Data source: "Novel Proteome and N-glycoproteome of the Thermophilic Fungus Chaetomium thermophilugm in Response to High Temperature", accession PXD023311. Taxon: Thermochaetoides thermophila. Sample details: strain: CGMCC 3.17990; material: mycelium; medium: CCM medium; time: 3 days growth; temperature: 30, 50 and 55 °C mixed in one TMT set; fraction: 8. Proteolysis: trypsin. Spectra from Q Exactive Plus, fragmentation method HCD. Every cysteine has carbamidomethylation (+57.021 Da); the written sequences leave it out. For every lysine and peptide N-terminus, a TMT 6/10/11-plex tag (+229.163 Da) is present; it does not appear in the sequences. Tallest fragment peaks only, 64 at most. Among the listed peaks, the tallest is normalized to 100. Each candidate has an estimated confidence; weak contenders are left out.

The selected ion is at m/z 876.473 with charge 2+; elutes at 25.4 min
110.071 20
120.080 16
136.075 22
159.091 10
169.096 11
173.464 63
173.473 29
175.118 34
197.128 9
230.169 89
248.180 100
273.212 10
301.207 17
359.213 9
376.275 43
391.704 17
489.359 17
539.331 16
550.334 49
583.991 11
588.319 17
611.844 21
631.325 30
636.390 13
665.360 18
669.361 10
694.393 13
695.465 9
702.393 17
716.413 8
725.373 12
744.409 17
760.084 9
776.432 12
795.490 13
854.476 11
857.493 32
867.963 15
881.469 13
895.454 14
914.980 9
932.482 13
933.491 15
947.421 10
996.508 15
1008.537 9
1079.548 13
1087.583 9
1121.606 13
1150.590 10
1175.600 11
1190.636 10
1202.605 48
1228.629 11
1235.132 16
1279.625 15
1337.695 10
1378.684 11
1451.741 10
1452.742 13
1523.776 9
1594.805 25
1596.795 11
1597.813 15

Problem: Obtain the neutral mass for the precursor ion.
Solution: 1750.931 Da, calculated as (m/z − 1.00728) × 2.

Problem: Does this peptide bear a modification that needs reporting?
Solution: No, none.

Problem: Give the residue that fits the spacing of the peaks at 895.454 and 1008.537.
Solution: The match is leucine or isoleucine (L/I): gap 113.083, residue mass 113.084.

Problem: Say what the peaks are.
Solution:
136.075: imm(Y)
175.118: y1+
230.169: cleaved tag
273.212: a1+
301.207: b1+
550.334: y4+
631.325: b4+
665.360: y5+
716.413: a5+
744.409: b5+
857.493: b6+
867.963: p-NH3++
895.454: y7+
1008.537: y8+
1087.583: b8+
1121.606: y9+
1202.605: b9+
1451.741: y12+
1452.742: y12+ iso1

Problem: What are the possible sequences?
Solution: ASNELLTEDIYVR (confident, 99%)

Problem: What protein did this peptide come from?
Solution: Uncharacterized protein (CTHT_0067350, G0SGS1, Chaetomium thermophilum), residues 77 to 89.

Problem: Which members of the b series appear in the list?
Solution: b1, b4, b5, b6, b8 and b9.